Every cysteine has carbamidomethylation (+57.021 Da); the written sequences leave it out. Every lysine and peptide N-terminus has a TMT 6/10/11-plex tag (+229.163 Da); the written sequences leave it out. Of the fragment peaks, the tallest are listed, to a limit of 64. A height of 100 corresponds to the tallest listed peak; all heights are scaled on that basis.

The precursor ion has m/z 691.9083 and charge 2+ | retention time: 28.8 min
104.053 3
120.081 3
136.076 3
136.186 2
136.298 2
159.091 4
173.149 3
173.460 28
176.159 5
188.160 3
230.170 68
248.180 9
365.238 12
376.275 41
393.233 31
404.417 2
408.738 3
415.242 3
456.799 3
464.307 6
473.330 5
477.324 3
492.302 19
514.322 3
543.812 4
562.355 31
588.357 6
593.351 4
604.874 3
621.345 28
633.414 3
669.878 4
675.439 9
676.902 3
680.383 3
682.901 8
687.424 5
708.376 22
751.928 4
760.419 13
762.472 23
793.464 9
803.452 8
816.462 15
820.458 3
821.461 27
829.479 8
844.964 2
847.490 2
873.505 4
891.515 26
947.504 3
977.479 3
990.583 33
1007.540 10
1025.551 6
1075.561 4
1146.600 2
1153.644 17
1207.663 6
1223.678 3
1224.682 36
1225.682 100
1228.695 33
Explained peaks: intact tag (230.170); y1 (376.275); y6 (990.583); y2 (562.355); b1 (393.233); b3 (621.345); b5 (821.461); y5 (891.515); y4 (762.472); b4 (708.376); b2 (492.302); a1 (365.238); b6 (1007.540); a5 (793.464); y3 (675.439); p-H2O++ (682.901); b5-H2O (803.452); a2 (464.307); y5-H2O (873.505); a3 (593.351); imm. W (159.091); a4 (680.383); imm. Y (136.076)
Top candidate: YVESLWK
Est. probability: 99%
Close rivals: n/a
PTMs: only the fixed ones; Matched intensity: 54%; Bonds covered: 6 of 6; Protein match: Cytosolic phospholipase A2 (PLA2G4A, P47712); Protein's organism: Homo sapiens; Order not fixed by the main ion series: none

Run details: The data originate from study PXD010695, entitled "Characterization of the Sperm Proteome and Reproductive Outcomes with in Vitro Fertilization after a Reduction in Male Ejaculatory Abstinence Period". The sample was sourced from Homo sapiens. The sample: material: sperm from semen; clinical group: normal. Digestion was done with trypsin. Instrument: Orbitrap Fusion; fragmentation: HCD.